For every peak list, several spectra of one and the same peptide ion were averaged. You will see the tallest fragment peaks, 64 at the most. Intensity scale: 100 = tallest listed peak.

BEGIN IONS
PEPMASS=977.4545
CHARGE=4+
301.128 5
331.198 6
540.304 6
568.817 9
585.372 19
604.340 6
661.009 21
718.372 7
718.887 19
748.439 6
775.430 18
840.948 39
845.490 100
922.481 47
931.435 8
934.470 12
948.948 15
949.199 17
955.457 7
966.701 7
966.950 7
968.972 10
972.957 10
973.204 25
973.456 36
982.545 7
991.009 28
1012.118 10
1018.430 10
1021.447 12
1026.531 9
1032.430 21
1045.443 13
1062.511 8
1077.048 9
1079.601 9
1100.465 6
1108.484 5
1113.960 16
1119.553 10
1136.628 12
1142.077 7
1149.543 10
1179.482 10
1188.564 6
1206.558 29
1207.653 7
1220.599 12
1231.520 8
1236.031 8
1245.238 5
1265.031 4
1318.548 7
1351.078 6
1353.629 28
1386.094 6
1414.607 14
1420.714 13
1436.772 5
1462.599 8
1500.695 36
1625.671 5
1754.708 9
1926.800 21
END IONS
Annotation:
585.37  y(5)
748.44  y(6) +Y
845.49  y(7) +P
982.55  y(8) +H
1079.60  y(9) +P
540.30  y(9)^2
1136.63  y(10) +G
568.82  y(10)^2
1207.65  y(11) +A
604.34  y(11)^2
1436.77  y(14) +GTA
718.89  y(14)^2
775.43  y(15)^2 +L
840.95  y(16)^2 +M
922.48  y(17)^2 +Y
991.01  y(18)^2 +H
661.01  y(18)^3
1026.53  y(19)^2 +A
1077.05  y(20)^2 +T
718.37  y(20)^3
1045.44  b(9)
1231.52  b(10) +W
1318.55  b(11) +S
1462.60  b(13) +GS
1625.67  b(14) +Y
1754.71  b(15) +E
1926.80  b(17) +TA
1032.43  b(18)^2 +H
1113.96  b(19)^2 +Y
1179.48  b(20)^2 +M
1236.03  b(21)^2 +L
1386.09  b(25)^2
1414.61  b(26)^2 +G
1021.45  b(28)^3 +PH
972.96  prec-18^4
973.20  prec-17^4
301.13  int HY
973.46  prec-17^4 13C
Proposed peptide: DAC[Carbamidomethyl]NEALRDWSGSYETAHYMLGTAAGPHPYPTIVR (prob. 99%)
PTMs: carbamidomethylation on C3
Chemical formula: C171H252N48O54S2
Protein: Tryptophan synthase beta chain (trpB, P0A879)
Position in protein: 168-202

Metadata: Sample species: Escherichia coli. Fragment ions were generated by HCD.